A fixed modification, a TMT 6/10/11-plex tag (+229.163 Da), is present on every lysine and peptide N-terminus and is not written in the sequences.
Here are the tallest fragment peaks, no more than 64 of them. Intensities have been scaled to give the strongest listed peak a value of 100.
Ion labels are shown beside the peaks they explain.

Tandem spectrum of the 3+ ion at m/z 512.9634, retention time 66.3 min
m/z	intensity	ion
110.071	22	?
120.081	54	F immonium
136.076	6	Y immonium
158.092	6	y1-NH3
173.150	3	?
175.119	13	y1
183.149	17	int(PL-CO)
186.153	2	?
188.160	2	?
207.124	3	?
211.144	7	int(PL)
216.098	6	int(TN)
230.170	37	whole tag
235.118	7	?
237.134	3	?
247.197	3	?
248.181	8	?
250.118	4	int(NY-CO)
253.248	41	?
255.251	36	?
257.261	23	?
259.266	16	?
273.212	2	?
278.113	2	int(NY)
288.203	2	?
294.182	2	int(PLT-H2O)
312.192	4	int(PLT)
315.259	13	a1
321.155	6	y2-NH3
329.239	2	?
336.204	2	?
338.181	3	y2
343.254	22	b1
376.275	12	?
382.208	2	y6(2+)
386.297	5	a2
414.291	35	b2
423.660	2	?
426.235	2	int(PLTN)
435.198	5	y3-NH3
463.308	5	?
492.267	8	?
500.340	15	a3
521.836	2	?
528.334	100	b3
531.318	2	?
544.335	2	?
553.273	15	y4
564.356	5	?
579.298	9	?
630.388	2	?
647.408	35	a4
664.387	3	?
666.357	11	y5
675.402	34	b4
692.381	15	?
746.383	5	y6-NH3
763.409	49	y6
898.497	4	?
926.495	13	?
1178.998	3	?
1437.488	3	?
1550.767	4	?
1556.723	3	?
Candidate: LANFVPLTNYR
Chance of being right: 99%
Alternative assignments: none
Chemical formula: C69[13C]4H114N17[15N]O18; Mass error: +1.3 ppm; Matched intensity: 65%; Bonds covered: 9 of 10; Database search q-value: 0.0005; Residues the ladder does not order: T8-N9

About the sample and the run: Sample from Lathyrus oleraceus subsp. oleraceus. Conditions of this sample: material: seed protein isolate. Enzyme used for proteolysis: trypsin. Instrument for these spectra: Q Exactive.